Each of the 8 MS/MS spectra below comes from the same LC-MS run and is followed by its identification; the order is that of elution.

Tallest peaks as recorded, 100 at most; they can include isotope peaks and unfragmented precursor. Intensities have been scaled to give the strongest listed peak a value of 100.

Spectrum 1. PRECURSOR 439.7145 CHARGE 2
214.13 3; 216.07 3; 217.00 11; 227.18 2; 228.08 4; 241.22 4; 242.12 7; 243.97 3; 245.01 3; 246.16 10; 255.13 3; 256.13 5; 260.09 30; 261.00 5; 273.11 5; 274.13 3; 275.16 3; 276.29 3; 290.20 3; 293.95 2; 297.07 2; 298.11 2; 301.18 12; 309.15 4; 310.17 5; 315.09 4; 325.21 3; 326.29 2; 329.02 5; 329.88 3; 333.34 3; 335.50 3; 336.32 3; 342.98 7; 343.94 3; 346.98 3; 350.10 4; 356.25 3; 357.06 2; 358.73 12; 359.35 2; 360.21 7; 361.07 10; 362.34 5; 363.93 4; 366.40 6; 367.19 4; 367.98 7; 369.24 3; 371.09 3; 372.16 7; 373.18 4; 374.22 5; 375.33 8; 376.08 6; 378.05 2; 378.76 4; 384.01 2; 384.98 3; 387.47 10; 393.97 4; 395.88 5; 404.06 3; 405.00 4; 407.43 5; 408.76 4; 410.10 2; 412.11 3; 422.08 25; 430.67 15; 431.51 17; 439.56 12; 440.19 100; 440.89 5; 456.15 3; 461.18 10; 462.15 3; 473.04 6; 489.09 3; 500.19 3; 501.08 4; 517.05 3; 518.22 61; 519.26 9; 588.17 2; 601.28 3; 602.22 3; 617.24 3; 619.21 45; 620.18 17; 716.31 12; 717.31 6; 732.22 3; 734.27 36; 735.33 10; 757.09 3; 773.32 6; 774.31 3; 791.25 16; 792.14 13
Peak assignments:
518.22 y5
619.21 y6
734.27 y7
260.09 b3
620.18 y6+i
791.25 y8
430.67 parent-H2O^2
716.31 y7-H2O
246.16 y2
735.33 y7+i
461.18 y4
361.07 b4
519.26 y5+i
360.21 y3
342.98 b4-H2O
773.32 y8-H2O
310.17 y6^2
228.08 y2-H2O
732.22 b8
601.28 y6-H2O
500.19 y5-H2O
462.15 y4+i
Candidate: SGDTGTNVK - firm
Observed mass: 877.414 Da

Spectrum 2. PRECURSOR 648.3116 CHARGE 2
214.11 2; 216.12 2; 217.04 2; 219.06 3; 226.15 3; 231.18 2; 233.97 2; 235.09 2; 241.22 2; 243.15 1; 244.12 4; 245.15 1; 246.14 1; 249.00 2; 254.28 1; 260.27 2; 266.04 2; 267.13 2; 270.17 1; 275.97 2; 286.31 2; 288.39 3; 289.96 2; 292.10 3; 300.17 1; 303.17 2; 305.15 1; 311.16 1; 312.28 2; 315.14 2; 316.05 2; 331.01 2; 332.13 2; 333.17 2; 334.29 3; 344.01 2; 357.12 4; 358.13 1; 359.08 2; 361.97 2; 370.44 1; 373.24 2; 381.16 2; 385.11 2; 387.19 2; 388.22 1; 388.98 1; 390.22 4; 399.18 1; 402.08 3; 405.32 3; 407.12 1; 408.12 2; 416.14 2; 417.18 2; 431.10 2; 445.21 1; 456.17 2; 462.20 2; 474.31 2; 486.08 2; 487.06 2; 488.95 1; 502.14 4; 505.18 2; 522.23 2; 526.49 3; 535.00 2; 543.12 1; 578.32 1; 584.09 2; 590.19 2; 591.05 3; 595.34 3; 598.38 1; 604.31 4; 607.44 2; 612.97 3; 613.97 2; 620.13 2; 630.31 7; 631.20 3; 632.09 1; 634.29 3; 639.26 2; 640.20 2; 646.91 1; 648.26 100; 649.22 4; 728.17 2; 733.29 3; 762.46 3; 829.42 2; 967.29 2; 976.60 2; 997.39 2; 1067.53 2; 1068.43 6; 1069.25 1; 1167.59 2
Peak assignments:
390.22 y4
634.29 y6
733.29 y7
216.12 b2
639.26 parent-H2O^2
505.18 y5
1167.59 y11
373.24 y4-NH3
312.28 b3-NH3
416.14 b4
967.29 y9
303.17 y3
246.14 y2
399.18 b4-NH3
311.16 b3-H2O
Candidate: QSLSM[Oxidation]VEDSGVK - firm
Observed mass: 1294.609 Da

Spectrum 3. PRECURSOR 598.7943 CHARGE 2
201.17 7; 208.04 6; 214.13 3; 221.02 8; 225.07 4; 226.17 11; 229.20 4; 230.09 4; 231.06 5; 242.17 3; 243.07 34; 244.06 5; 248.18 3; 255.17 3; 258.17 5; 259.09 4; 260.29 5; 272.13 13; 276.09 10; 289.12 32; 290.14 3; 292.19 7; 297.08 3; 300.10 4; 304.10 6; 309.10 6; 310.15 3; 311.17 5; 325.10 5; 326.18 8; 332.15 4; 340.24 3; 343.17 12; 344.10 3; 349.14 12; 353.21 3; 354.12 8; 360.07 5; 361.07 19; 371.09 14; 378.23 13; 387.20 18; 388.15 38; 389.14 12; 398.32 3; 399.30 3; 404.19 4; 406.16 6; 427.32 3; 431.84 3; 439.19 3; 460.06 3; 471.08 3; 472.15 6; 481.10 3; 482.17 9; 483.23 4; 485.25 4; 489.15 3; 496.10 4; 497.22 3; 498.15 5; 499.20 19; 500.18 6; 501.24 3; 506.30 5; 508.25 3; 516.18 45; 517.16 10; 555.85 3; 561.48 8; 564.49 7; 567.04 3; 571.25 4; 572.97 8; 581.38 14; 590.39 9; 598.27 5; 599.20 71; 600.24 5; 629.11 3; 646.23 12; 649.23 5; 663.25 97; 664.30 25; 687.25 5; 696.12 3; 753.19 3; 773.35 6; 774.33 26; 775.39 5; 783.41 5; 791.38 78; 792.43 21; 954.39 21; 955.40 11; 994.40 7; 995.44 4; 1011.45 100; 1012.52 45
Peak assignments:
1011.45 y8
663.25 y5
791.38 y6
1012.52 y8+i
516.18 y4
388.15 y3
243.07 b3
289.12 y2
774.33 y6-NH3
664.30 y5+i
792.43 y6+i
954.39 y7
499.20 y4-NH3
371.09 y3-NH3
272.13 y2-NH3
646.23 y5-NH3
955.40 y7+i
406.16 b4
500.18 y4-NH3+i
775.39 y6-NH3+i
225.07 b3-H2O
Candidate: GQGYQFQVNR - firm
Observed mass: 1195.574 Da

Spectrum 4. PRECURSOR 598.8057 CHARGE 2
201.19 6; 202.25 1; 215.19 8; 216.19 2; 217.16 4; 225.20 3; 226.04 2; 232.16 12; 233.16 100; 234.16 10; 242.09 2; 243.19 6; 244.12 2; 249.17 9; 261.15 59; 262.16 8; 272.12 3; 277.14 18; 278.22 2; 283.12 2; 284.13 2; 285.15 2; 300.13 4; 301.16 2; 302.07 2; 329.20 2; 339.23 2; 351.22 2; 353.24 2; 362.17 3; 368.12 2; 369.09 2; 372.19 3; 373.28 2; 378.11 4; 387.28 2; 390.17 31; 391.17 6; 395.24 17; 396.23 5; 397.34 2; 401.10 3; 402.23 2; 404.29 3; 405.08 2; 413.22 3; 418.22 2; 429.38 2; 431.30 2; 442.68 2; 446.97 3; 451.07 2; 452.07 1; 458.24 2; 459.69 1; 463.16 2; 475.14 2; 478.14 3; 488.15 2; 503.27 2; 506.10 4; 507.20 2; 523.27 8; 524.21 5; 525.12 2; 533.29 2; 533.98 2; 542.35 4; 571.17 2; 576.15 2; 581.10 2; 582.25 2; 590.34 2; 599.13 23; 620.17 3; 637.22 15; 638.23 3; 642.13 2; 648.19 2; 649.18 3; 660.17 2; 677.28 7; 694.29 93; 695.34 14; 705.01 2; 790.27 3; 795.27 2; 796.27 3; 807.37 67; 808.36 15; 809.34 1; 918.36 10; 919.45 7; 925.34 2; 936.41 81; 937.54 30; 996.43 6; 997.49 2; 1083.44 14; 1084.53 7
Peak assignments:
233.16 a2
694.29 y6
936.41 y8
807.37 y7
261.15 b2
390.17 b3
937.54 y8+i
395.24 y3
637.22 y5
808.36 y7+i
695.34 y6+i
1083.44 y9
232.16 y2
918.36 y8-H2O
523.27 y4
677.28 y6-NH3
1084.53 y9+i
391.17 b3+i
243.19 b2-H2O
396.23 y3+i
378.11 y3-NH3
362.17 a3
372.19 b3-H2O
638.23 y5+i
Candidate: LFELGNQYGR - firm
Observed mass: 1195.597 Da

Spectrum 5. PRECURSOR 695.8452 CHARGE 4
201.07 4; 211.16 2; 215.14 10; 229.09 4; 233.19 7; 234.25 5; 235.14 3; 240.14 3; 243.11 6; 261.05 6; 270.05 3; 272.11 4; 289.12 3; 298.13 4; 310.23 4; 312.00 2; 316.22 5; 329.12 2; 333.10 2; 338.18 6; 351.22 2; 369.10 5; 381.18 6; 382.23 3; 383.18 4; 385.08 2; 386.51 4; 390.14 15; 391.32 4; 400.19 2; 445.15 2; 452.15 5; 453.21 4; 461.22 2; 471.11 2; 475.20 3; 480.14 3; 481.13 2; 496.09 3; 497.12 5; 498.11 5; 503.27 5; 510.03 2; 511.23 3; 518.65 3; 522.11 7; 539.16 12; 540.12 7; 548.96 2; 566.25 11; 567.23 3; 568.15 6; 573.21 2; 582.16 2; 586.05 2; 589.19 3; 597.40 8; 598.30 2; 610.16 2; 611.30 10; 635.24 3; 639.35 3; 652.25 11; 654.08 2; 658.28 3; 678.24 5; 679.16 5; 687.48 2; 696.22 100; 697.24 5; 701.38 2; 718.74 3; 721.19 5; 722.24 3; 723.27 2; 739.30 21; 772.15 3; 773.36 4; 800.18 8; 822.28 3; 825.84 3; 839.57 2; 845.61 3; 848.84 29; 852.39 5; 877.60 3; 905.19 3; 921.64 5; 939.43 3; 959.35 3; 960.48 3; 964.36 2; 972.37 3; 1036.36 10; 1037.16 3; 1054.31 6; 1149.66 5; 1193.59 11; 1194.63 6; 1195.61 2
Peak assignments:
848.84 y14^2
566.25 y14^3
1193.59 y10
800.18 y13^2
1194.63 y10+i
381.18 y3
316.22 b3
298.13 b3-H2O
959.35 y8
496.09 y4
972.37 b9
905.19 y15^2
822.28 y7
701.38 b6
573.21 b5
839.57 y14-H2O^2
445.15 b4
Candidate: SVEEQQAAELPYEIPHHVNIDFSK - firm
Observed mass: 2779.352 Da

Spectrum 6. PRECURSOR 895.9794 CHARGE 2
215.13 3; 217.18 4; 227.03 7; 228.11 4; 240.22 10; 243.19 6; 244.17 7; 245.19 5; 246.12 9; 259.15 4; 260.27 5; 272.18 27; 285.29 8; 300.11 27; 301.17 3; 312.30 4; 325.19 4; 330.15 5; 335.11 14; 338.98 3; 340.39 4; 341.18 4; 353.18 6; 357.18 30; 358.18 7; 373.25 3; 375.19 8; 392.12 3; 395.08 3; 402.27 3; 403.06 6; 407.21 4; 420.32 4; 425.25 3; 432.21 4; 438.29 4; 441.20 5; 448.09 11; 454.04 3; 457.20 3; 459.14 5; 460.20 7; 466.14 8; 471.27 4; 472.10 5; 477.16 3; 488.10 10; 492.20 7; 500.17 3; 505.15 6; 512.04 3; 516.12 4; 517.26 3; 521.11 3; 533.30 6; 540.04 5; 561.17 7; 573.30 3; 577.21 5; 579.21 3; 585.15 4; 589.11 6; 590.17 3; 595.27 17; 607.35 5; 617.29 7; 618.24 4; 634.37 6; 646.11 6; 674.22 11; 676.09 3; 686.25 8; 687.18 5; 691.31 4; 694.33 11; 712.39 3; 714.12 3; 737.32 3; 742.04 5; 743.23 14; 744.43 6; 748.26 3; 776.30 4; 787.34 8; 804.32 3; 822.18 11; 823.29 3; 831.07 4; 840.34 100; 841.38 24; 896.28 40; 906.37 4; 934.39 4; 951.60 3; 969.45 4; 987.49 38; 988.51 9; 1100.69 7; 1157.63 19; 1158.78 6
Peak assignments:
840.34 y8
987.49 y9
357.18 b3
300.11 b2
272.18 a2
841.38 y8+i
1157.63 y11
743.23 y7
674.22 b6-NH3
488.10 y4
988.51 y9+i
246.12 y2
375.19 y3
787.34 b7-NH3
617.29 b5-NH3
492.20 a4
1158.78 y11+i
471.27 y4-NH3
691.31 b6
934.39 b8-NH3
969.45 y9-H2O
804.32 b7
Candidate: LWGYNGLFPGPTIEVK - firm
Observed mass: 1789.944 Da

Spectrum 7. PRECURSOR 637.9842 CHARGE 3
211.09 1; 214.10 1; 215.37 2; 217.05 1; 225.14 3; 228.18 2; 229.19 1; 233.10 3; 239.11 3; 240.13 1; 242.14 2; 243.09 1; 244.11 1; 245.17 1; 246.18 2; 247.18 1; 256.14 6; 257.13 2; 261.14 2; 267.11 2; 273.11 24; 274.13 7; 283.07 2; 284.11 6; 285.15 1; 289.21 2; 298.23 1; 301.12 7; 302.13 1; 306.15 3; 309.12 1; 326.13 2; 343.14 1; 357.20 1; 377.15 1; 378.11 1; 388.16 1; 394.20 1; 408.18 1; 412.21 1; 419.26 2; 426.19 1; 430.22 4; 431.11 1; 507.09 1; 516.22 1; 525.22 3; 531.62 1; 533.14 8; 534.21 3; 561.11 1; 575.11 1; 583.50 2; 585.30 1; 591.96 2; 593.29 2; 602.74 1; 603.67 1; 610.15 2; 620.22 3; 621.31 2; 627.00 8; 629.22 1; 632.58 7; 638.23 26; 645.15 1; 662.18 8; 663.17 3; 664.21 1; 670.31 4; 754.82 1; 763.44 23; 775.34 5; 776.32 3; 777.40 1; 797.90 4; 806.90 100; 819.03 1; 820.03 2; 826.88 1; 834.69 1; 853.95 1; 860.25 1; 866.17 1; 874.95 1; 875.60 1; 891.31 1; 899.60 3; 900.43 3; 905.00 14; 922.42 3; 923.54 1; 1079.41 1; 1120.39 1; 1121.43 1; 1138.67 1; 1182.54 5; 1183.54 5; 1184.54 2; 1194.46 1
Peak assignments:
806.90 y12^2
273.11 a2
662.18 y5
533.14 y4
301.12 b2
284.11 b2-NH3
775.34 y6
1182.54 y9
663.17 y5+i
534.21 y4+i
899.60 y13^2
306.15 y2
922.42 y7
776.32 y6+i
267.11 y4^2
591.96 y9^2
923.54 y7+i
Candidate: NWSWRPYFLENIMR - firm
Observed mass: 1910.931 Da

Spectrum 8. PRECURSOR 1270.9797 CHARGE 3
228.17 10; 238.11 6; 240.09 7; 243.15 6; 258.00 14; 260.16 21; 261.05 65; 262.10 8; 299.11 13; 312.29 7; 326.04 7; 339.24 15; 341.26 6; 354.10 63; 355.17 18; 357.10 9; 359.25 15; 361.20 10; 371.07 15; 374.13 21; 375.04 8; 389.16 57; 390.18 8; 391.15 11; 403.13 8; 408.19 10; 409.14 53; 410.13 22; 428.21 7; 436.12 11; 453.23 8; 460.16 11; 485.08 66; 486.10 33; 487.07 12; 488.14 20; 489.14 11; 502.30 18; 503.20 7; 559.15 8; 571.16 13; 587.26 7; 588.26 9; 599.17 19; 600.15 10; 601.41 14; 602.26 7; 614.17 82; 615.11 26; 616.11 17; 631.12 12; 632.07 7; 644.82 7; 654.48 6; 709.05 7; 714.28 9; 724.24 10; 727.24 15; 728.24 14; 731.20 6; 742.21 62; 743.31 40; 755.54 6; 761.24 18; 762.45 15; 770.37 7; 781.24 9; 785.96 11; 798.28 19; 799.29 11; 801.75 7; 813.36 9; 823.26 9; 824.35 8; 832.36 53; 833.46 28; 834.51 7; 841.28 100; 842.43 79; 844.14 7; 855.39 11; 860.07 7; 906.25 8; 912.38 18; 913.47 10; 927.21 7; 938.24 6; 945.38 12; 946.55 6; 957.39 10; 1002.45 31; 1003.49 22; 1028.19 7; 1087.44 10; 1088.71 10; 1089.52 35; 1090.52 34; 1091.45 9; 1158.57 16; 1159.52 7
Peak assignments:
841.28 b7
614.17 b5
485.08 b4
354.10 b3
742.21 b6
832.36 y7
1089.52 y10
1002.45 y9
833.46 y7+i
615.11 b5+i
1003.49 y9+i
260.16 y2
488.14 y4
761.24 y6
355.17 b3+i
912.38 b8
359.25 y3
601.41 y5
945.38 y8
785.96 y15^2
1087.44 y22^2
913.47 b8+i
724.24 b6-H2O
823.26 b7-H2O
326.04 a3
602.26 y5+i
946.55 y8+i
341.26 y3-H2O
Candidate: [Gln->pyro-Glu]-QEIMEQVAPLGPAYQAGTMAGNPASILSGIAC[Carbamidomethyl]LEVLK - firm
Observed mass: 3809.917 Da

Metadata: The biological material was derived from Bacillus subtilis subsp. subtilis NCIB 3610 = ATCC 6051 = DSM 10. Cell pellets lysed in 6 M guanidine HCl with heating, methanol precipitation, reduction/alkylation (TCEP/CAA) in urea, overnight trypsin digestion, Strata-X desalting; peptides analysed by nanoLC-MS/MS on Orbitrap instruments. Recorded for this sample: strain: NCIB 3610; material: pellicle biofilm cells; time: 32 h. The protease used was trypsin. These are HCD spectra. Low-resolution MS/MS; allow 0.5 m/z on fragment masses.